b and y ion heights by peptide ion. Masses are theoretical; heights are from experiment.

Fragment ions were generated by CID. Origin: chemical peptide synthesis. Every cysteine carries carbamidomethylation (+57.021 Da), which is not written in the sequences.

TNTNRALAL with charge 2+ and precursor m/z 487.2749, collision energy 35
203.139   391 = y2 | 216.098   110 = b2 | 272.184   2 = y5^2+
294.148   2 = b5^2+ | 316.223   36 = y3 | 317.146   27 = b3
329.667   5 = b6^2+ | 379.730   17 = y7^2+ | 386.209   61 = b7^2+
387.260   56 = y4 | 421.728   1000 = b8^2+ | 431.188   84 = b4
436.751   24 = y8^2+ | 543.361   22 = y5 | 587.290   67 = b5
657.404   53 = y6 | 658.327   121 = b6 | 758.452   211 = y7
771.411   790 = b7 | 842.448   288 = b8 | 872.495   2 = y8

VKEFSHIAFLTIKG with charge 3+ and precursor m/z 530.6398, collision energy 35
204.134   86 = y2 | 228.171   107 = b2 | 266.179   1 = y5^2+
296.160   3 = b5^2+ | 317.218   47 = y3 | 339.713   21 = y6^2+
357.213   61 = b3 | 364.690   188 = b6^2+ | 375.231   6 = y7^2+
418.266   118 = y4 | 421.232   267 = b7^2+ | 431.773   64 = y8^2+
456.751   346 = b8^2+ | 500.303   74 = y9^2+ | 504.282   23 = b4
543.819   65 = y10^2+ | 586.827   178 = b10^2+ | 591.314   13 = b5
617.353   172 = y11^2+ | 637.351   327 = b11^2+ | 678.419   336 = y6
681.874   1000 = y12^2+ | 693.893   331 = b12^2+ | 728.373   265 = b6
745.922   268 = y13^2+ | 749.456   545 = y7 | 757.940   13 = b13^2+
841.457   52 = b7 | 862.540   120 = y8 | 912.494   18 = b8
999.599   4 = y9 | 1059.562   10 = b9 | 1086.631   3 = y10
1172.646   3 = b10 | 1233.699   2 = y11 | 1273.694   11 = b11

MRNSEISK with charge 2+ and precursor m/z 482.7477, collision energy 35
147.113   114 = y1 | 234.145   358 = y2 | 245.116   11 = b4^2+
282.155   8 = y5^2+ | 288.149   30 = b2 | 309.637   23 = b5^2+
339.177   14 = y6^2+ | 347.229   349 = y3 | 366.179   33 = b6^2+
402.192   72 = b3 | 409.695   97 = b7^2+ | 417.227   83 = y7^2+
476.271   632 = y4 | 489.224   29 = b4 | 563.304   64 = y5
618.266   900 = b5 | 677.346   112 = y6 | 731.350   1000 = b6
818.383   579 = b7 | 833.448   16 = y7

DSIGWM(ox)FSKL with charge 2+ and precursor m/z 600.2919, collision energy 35
203.066   36 = b2 | 260.197   213 = y2 | 316.150   74 = b3
321.170   1 = y5^2+ | 347.229   111 = y3 | 373.172   126 = b4
414.210   16 = y6^2+ | 442.720   29 = y7^2+ | 494.297   245 = y4
499.262   606 = y8^2+ | 534.745   1000 = b9^2+ | 542.778   102 = y9^2+
559.251   508 = b5 | 641.333   329 = y5 | 706.286   308 = b6
827.412   275 = y6 | 853.355   265 = b7 | 884.433   991 = y7
940.387   576 = b8 | 997.518   79 = y8 | 1068.482   338 = b9

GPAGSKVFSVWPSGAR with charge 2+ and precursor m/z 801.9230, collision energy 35
226.119   4 = b3 | 246.156   5 = y2 | 283.140   14 = b4
303.178   19 = y3 | 370.172   63 = b5 | 390.210   29 = y4
416.222   7 = b9^2+ | 430.225   11 = y8^2+ | 487.262   422 = y5
498.267   117 = b6 | 553.293   7 = y10^2+ | 597.336   222 = b7
607.322   15 = b12^2+ | 617.341   73 = y11^2+ | 660.857   61 = y12^2+
673.342   589 = y6 | 679.349   29 = b14^2+ | 689.367   166 = y13^2+
724.886   72 = y14^2+ | 744.404   181 = b8 | 772.410   200 = y7
773.412   173 = y15^2+ | 831.436   57 = b9 | 859.442   403 = y8
930.504   290 = b10 | 1006.510   1000 = y9 | 1105.579   583 = y10
1116.584   304 = b11 | 1213.636   25 = b12 | 1233.674   120 = y11
1300.668   13 = b13 | 1320.706   40 = y12 | 1357.690   3 = b14
1377.727   49 = y13 | 1428.727   23 = b15 | 1448.765   20 = y14